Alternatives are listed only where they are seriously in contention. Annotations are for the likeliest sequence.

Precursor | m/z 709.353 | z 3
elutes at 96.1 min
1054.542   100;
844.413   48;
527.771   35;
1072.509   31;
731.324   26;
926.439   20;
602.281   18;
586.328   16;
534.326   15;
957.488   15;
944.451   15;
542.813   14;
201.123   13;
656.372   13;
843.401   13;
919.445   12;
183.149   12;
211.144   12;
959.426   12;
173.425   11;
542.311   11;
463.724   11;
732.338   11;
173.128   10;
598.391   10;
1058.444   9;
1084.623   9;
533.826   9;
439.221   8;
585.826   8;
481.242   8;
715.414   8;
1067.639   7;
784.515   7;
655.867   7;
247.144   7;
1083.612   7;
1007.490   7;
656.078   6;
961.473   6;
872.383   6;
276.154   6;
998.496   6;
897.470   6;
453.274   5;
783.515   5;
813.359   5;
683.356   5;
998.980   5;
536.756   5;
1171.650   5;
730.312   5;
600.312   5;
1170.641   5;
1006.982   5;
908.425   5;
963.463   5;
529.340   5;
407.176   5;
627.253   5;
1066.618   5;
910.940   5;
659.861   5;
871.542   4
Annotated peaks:
mz,ion
1054.542,y8
844.413,y6
527.771,y8 2+
1072.509,b9
731.324,y5
926.439,b8-H2O
602.281,y4
957.488,y7
944.451,b8
201.123,b2
843.401,b7
183.149,internal PL-CO
211.144,internal PL
463.724,b8-H2O 2+
173.128,a2
439.221,y3
1007.490,y16 2+ isotope
276.154,y2
453.274,internal PLIE
536.756,b9 2+
600.312,b5
1006.982,y16 2+
963.463,y15 2+
Candidate sequences:
1. LSVYHDQTQPLIEYYEK	0.99
Modifications: none
Elemental formula: C98H144N22O31
Share of listed intensity explained: 57%
Protein's organism: [Clostridium] asparagiforme
Stretches of unproven order: V3-H5, D6-Q7, E16-K17

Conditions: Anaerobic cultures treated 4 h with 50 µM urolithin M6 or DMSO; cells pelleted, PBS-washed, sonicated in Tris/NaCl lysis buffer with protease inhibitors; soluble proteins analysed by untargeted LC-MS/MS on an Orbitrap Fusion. Experimental condition: material: cell lysate; treatment: vehicle (DMSO); time: 4 h. Digestion: trypsin. Instrument | Orbitrap Fusion.